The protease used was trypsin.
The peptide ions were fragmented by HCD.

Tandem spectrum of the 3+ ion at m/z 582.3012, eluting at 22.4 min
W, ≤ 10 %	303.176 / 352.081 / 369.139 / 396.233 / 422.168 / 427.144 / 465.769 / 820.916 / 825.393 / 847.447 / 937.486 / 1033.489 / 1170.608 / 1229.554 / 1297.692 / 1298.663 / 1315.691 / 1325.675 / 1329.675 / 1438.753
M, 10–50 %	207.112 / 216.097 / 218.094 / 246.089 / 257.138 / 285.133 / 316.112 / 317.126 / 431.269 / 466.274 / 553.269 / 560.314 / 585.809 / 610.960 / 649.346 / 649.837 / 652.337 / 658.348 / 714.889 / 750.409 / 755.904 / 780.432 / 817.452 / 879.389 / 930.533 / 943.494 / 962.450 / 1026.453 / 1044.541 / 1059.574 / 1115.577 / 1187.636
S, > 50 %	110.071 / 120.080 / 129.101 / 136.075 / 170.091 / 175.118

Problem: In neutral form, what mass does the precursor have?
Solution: It comes to 1743.882 Da, via (m/z − 1.00728) × 3.

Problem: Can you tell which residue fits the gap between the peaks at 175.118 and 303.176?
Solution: The gap equals 128.058 and corresponds to glutamine (Q), which has a residue mass of 128.059.

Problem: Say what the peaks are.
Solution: y1 +R 175.12 | y2 +Q 303.18 | y3 +K 431.27 | y4 +E 560.31 | y6 +EK 817.45 | y7 +L 930.53 | y7++ 465.77 | y8 +E 1059.57 | y9 +Q 1187.64 | y10 +Q 1315.69 | y10++ 658.35 | y11++ +I 714.89 | y12++ +A 750.41 | b2 +NM 246.09 | b3 +A 317.13 | y9-NH3 1170.61 | y9-NH3++ 585.81 | y10-NH3 1298.66 | y10-H2O++ 649.35 | y10-NH3++ 649.84 | a2 218.09

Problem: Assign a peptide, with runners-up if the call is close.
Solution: NMAIQQELEKEKQR, 99%

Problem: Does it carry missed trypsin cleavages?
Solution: Total missed: 2 (after K10 and K12).

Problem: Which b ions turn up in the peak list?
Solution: b2 and b3.

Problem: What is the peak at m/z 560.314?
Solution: m/z 560.314 is assigned as y4, that is, the last 4 residues (EKQR), charge 1+.

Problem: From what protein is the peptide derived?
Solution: STAM-binding protein (STAMBP, O95630), residues 135 to 148.